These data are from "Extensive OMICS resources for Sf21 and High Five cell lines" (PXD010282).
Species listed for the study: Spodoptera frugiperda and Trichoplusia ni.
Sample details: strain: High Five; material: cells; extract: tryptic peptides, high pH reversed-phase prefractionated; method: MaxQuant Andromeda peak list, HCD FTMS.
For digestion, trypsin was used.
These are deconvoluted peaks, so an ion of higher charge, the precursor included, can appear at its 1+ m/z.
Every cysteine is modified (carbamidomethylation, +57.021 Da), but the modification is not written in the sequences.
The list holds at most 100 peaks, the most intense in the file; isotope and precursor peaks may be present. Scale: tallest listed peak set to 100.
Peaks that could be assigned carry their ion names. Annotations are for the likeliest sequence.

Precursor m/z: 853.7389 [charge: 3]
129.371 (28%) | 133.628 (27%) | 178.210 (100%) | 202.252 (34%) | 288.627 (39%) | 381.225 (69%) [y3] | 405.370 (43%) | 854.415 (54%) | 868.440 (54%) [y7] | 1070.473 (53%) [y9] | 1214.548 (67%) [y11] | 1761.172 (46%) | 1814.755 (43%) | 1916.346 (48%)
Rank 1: LSGEQIETAVVSMSGDSPDFQPHK (prob. 60%); or other (prob. 40%)